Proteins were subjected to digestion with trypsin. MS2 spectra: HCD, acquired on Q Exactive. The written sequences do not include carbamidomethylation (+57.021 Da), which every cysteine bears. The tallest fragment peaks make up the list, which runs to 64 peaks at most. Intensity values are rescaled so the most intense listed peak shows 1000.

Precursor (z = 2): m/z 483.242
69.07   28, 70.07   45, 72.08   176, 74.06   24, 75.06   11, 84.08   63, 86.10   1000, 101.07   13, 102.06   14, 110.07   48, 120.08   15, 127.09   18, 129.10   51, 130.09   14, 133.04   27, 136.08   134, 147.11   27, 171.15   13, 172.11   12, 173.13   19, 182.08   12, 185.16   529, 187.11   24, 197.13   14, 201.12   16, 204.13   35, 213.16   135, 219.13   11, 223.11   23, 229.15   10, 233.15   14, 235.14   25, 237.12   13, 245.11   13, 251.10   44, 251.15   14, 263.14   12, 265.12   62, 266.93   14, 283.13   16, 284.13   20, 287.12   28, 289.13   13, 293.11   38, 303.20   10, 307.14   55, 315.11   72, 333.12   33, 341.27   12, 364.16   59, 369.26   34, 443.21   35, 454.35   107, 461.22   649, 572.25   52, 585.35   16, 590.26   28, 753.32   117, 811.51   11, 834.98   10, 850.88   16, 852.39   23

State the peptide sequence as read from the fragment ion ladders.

Precursor m/z = 483.242, charge = 2+, neutral mass = 964.469 Da.

From a start of water plus a proton (19.018), the y ions read from the C-terminal end:
y1 147.11: +128.09 = K
y2 307.14: +160.03 = C(+57.02)
y3 364.16: +57.02 = G
y4 461.22: +97.06 = P
y5 590.26: +129.04 = E
y6 753.32: +163.06 = Y
y7 852.39: +99.07 = V
From: last y ion; to: whole peptide (MH+); difference: 113.09 = L/I

Answer: the peptide is IVYEPGCK, with calculated mass 964.469 Da. The steps do not tell L from I, so the letters chosen there are not shown by the ladders.

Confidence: 0.99
What each peak is: imm(L/I) at 86.10 | y4 at 461.22 | a2 at 185.16 | imm(V) at 72.08 | b2 at 213.16 | imm(Y) at 136.08 | y6 at 753.32 | PGC internal at 315.11 | imm(K-17) at 84.08 | YE-28 internal at 265.12 | y3 at 364.16 | y2 at 307.14 | y5-18 at 572.25 | y1-18 at 129.10 | imm(P) at 70.07 | YE internal at 293.11 | y4-18 at 443.21 | y5-17^2 at 287.12 | y5 at 590.26 | y1 at 147.11 | imm(C(cam)) at 133.04 | VY-28 internal at 235.14 | y7 at 852.39 | y1-17 at 130.09 | imm(E) at 102.06 | y2-18 at 289.13 | VY internal at 263.14